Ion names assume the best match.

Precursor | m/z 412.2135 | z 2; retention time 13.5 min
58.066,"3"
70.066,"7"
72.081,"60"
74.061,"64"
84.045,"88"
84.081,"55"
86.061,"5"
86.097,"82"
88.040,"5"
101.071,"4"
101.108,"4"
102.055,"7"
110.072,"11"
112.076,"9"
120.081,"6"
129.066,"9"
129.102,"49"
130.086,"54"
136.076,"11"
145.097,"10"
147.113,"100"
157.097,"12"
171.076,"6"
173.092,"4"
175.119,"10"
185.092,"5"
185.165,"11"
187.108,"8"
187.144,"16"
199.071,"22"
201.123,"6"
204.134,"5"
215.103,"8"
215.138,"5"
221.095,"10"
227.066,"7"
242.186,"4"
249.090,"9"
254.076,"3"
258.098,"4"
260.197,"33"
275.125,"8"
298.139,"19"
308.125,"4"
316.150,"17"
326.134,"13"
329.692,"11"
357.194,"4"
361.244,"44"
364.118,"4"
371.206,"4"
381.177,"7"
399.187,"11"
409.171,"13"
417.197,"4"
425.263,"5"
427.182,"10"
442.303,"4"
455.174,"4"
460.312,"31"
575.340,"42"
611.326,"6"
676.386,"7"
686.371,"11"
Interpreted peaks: 147.113: y1, 260.197: y2, 361.244: y3, 460.312: y4, 575.340: y5, 676.386: y6, 249.090: b2, 364.118: b3, 129.102: y1-H2O, 130.086: y1-NH3, 242.186: y2-H2O, 442.303: y4-H2O, 329.692: y6-H2O++, 185.092: b2-CH4SO, 399.187: b4-CH4SO, 221.095: a2, 187.108: DV-CO internal, 187.144: TI-CO internal, 201.123: VT internal, 215.103: DV internal, 215.138: TI internal, 298.139: TDV-H2O internal, 316.150: TDV internal, 417.197: TDVT internal, 72.081: imm. V, 74.061: imm. T, 84.081: imm. K-NH3, 86.097: imm. L/I, 88.040: imm. D, 101.108: imm. K
ID: M[+15.9949]TDVTIK
Posterior probability: 0.99
Mods: oxidation on M1 | Share of listed intensity explained: 69% | Cleavages seen: 6 of 6 | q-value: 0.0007 | Measured neutral mass: 822.412 Da

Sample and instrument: The enzyme used for digestion was trypsin. Fragmentation mode: HCD.